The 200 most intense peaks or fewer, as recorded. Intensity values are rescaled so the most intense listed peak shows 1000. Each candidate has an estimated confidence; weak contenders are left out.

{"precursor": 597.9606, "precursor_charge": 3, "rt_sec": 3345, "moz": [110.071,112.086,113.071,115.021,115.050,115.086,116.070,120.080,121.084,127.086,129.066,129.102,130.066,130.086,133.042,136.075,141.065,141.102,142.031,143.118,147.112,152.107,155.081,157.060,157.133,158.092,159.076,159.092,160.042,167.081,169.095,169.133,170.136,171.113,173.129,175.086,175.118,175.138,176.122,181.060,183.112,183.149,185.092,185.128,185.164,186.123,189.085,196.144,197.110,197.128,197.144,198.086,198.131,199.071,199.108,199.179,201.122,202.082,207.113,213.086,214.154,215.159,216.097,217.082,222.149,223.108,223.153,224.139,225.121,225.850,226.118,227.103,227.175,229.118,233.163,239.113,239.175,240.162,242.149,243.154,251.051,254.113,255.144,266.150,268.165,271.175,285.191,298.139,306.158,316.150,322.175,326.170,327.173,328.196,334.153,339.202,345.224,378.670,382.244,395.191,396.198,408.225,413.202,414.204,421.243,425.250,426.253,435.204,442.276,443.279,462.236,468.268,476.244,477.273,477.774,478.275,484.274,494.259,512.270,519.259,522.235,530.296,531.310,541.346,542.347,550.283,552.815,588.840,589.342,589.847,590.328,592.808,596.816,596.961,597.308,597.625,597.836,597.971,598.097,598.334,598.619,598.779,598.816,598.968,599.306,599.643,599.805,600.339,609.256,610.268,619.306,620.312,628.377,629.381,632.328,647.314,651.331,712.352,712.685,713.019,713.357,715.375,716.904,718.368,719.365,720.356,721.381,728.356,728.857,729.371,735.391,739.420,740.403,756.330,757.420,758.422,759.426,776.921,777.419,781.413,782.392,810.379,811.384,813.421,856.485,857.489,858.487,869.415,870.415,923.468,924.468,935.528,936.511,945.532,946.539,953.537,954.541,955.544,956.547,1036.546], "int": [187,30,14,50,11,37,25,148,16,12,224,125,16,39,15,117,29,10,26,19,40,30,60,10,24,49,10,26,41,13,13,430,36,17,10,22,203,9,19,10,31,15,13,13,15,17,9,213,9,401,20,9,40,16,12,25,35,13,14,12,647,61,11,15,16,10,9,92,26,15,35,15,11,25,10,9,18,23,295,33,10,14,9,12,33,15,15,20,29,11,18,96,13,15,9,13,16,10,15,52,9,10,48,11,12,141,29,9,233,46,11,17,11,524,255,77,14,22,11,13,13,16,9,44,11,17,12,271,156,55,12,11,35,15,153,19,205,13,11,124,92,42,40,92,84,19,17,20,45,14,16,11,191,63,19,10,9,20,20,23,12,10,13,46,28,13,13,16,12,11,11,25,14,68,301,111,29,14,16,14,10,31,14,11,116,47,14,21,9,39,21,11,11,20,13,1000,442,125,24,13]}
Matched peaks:
175.118  y1
306.158  y2
435.204  y3
522.235  y4
756.330  y6
378.670  y6++
869.415  y7
647.314  b6
810.379  b7
923.468  b8
462.236  b8++
1036.546  b9
158.092  y1-NH3
339.202  b3-NH3
112.086  imm R-NH3
120.080  imm F
136.075  imm Y
121.084  imm F iso1
176.122  y1 iso1
811.384  b7 iso1
870.415  y7 iso1
924.468  b8 iso1
Best candidate: KINM[Oxidation]SGYILFSSEMR
Probability: 0.90
Chemical formula: C78H126N20O24S2 | Calculated monoisotopic mass: 1790.8695 Da | Precursor error: -5.3 ppm | Share of listed intensity explained: 8% | Bonds covered: 8 of 14 | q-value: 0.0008 | Source protein: Protein polybromo-1 (PBRM1, Q86U86) | Neutral mass: 1790.860 Da

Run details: Biological source: Homo sapiens. Structural study of the recombinant 13-subunit human PBAF chromatin remodeling complex bound to an in vitro acetylated nucleosome in the ADP-BeF3 state. Cross-linking mass spectrometry of the PBAF-nucleosome complex supported cryo-EM model building; the three runs are repeat injections of one cross-linked sample. Sample details: strain: Expi293F; material: purified recombinant PBAF complex bound to acetylated nucleosome; treatment: DSS cross-linking with ADP-BeF3. Enzyme used for proteolysis: trypsin. MS instrument: Q Exactive | fragmentation: HCD.